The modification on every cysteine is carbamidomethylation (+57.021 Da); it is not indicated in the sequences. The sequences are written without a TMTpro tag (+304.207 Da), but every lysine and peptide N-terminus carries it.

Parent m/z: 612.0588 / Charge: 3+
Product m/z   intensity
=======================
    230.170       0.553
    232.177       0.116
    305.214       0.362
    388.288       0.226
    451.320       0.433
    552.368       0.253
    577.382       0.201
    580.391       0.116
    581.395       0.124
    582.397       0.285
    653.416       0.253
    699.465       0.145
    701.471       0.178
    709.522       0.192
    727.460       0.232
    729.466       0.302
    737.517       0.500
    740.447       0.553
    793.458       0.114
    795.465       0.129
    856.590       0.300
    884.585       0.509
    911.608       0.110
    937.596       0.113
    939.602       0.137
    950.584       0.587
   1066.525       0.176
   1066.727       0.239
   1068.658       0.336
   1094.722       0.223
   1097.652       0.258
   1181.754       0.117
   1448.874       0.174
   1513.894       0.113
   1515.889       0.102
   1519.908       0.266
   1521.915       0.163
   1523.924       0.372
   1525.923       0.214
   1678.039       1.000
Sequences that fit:
1. KFPISTTK (confidence 0.99)
Chemical formula: C67[13C]21H147N13[15N]6O21 | Theoretical neutral mass: 1833.1546 Da | Precursor mass error: +0.0 ppm | Share of listed intensity explained: 44% | Backbone bonds with an ion: 6 of 7 | Protein's organism: Mus musculus | Observed mass: 1833.155 Da
Fragment ions: 451.320 y1, 552.368 y2, 653.416 y3, 740.447 y4, 950.584 y6, 1097.652 y7, 737.517 b1, 884.585 b2, 1094.722 b4, 1181.754 b5, 709.522 a1, 856.590 a2, 1066.727 a4, 305.214 cleaved tag

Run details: The sample under study is from Mus musculus. Experimental condition: material: chondrocytes; extract: total protein (unenriched); fraction: 01. Peptides were generated by digestion with trypsin. Note that the instrument was Orbitrap Fusion Lumos.